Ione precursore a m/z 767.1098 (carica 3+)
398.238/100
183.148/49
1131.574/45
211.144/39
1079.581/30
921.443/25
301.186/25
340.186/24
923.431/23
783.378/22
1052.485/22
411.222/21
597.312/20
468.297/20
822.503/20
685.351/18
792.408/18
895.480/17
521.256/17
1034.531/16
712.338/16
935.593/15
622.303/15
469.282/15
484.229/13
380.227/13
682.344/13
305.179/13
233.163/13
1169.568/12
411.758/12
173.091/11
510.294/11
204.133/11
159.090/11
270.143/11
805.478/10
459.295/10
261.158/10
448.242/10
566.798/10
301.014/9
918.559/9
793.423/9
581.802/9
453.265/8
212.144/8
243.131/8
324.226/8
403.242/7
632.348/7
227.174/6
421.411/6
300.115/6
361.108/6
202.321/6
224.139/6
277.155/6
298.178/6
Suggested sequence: QLKPLIELLATPSPLSEAPPGK, probability 90%
Mass error: -5.4 ppm; Explained intensity: 40%; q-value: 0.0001; Protein: Uncharacterized protein (NITMOv2_0397, A0A0K2G799); Measured neutral mass: 2298.308 Da; Order not shown by the fragments: Q1-E7, L9-T11, P12-S13, P14-L15, S16-E17, G21-K22
Annotation:
mz,ion
204.13,y2
224.14,b2-H2O
270.14,ATP internal
301.19,y3
324.23,PLI internal
380.23,y4-H2O
398.24,y4
403.24,b7-NH3^2
411.76,b7^2
448.24,y9^2
453.27,PLIE internal
459.30,b8-H2O^2
468.30,b8^2
469.28,y5
581.80,y12-H2O^2
685.35,y7
805.48,b7-NH3
822.50,b7
895.48,y9
918.56,b8-NH3
935.59,b8
1079.58,y11
Probably mixed in: AFQHLDAWTVPLEAVTSETGK, charge 3, m/z 767.39; its peaks: y3 305.18, b4 484.23, y5 521.26, b5 597.31, y6 622.30, b6 712.34, b7 783.38, y8 792.41, y9 921.44, y10 1034.53, b10 1169.57

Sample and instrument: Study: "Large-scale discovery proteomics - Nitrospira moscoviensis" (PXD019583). The analysed material came from Nitrospira moscoviensis. Sample details: run type: fraction series; strain: M-1; genome: NZ_CP011801.1; material: cells; medium: NOB mineral salts medium with nitrite; setting: membrane bioreactor, steady state; extract: soluble protein fraction, high pH reversed-phase fractionated; fraction: high pH fraction 7. Proteolysis: trypsin. MS/MS acquired on Q Exactive.